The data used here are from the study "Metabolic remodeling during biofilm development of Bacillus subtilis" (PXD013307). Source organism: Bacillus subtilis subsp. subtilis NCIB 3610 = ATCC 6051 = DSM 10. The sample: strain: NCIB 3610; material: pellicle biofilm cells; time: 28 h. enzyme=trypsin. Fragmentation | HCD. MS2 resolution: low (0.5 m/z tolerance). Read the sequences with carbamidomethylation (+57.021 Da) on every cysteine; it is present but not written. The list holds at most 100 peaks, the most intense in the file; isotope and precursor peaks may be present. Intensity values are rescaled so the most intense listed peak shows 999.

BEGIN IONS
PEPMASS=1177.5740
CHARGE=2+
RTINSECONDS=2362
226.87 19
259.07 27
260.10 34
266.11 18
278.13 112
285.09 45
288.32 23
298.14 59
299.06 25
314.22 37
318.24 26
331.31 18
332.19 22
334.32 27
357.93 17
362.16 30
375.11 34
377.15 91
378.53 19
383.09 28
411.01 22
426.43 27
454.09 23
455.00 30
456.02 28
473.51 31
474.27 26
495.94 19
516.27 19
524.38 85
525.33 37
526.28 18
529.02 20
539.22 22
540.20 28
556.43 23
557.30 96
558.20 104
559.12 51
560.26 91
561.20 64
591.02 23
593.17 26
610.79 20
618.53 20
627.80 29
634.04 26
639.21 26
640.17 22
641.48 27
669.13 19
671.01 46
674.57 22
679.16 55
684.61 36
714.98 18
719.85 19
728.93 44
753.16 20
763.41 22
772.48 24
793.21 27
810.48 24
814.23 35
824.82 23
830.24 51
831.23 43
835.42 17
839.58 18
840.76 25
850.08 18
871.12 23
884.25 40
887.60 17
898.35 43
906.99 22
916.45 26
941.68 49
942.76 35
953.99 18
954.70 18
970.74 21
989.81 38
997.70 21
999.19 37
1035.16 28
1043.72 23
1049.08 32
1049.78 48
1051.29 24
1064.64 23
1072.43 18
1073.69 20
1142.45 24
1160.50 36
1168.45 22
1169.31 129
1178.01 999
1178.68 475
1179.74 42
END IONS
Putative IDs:
#1 GSAAADNSRPTTVEVSTADFVMK | 99%
Mods: none
Formula: C98H160N28O37S
Error: +4.9 ppm
Intensity explained: 14%
Bonds covered: 8 of 22
Protein: Uncharacterized oxidoreductase YrbE (yrbE, O05389)
Taxon: Bacillus subtilis
Stretches of unproven order: G1-D6, S8-R9, P10-V15, S16-A18, M22-K23
Peak annotations: 278.13: y2, 377.15: y3, 524.38: y4, 830.24: b9, 941.68: y17++, 728.93: b15++, 898.35: y8, 884.25: y16++, 525.33: y4 isotope, 260.10: y2-H2O, 259.07: a4, 639.21: y5, 1168.45: precursor-H2O++